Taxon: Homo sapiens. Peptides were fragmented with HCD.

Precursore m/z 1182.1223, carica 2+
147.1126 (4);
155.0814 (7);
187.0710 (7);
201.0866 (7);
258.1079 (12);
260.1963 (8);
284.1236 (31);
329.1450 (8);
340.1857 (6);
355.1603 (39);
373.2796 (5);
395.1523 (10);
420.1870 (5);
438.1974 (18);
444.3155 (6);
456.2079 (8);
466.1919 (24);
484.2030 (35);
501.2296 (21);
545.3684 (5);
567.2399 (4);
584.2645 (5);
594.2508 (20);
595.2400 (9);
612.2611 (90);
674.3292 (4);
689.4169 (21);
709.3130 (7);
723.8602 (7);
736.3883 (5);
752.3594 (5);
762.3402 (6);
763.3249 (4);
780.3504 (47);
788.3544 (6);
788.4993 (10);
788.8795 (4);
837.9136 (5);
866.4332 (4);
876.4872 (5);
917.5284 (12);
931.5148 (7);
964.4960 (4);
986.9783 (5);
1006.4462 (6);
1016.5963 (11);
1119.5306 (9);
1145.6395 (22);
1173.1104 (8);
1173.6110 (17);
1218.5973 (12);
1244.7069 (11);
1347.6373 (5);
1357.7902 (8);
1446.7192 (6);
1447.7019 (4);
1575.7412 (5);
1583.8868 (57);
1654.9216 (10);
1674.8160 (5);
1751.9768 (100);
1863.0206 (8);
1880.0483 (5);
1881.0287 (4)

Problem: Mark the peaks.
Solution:
- 147.1126: y1 +K
- 260.1963: y2 +L
- 373.2796: y3 +L
- 444.3155: y4 +A
- 545.3684: y5 +T
- 689.4169: y7 +GS
- 917.5284: y9 +EV
- 1016.5963: y10 +V
- 1145.6395: y11 +E
- 1244.7069: y12 +V
- 1357.7902: y13 +L
- 1583.8868: y15 +PE
- 1654.9216: y16 +A
- 1751.9768: y17 +P
- 876.4872: y17^2
- 1880.0483: y18 +Q
- 155.0814: b2 +PG
- 284.1236: b3 +E
- 355.1603: b4 +A
- 484.2030: b5 +E
- 612.2611: b6 +Q
- 709.3130: b7 +P
- 780.3504: b8 +A
- 1006.4462: b10 +PE
- 1119.5306: b11 +L
- 1218.5973: b12 +V
- 1347.6373: b13 +E
- 1446.7192: b14 +V
- 1575.7412: b15 +E
- 1674.8160: b16 +V
- 1863.0206: y18-NH3
- 931.5148: y18-H2O^2
- 466.1919: b5-H2O
- 594.2508: b6-H2O
- 595.2400: b6-NH3
- 762.3402: b8-H2O
- 763.3249: b8-NH3
- 456.2079: a5
- 584.2645: a6
- 752.3594: a8
- 1173.1104: precursor-H2O^2
- 1173.6110: precursor-NH3^2
- 187.0710: int(GE)
- 201.0866: int(EA)
- 258.1079: int(EQ)
- 329.1450: int(AEQ)
- 340.1857: int(PEL)

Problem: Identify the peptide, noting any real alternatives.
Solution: PGEAEQPAPELVEVEVGSTALLK
Reliability: near certain

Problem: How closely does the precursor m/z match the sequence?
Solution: Referenced to the computed m/z of 1182.1207, the error is +1.4 ppm.

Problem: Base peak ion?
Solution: The signal at m/z 1751.9768 is annotated y17: the last 17 residues (PAPELVEVEVGSTALLK), charge 1+.

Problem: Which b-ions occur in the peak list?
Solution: b2, b3, b4, b5, b6, b7, b8, b10, b11, b12, b13, b14, b15 and b16.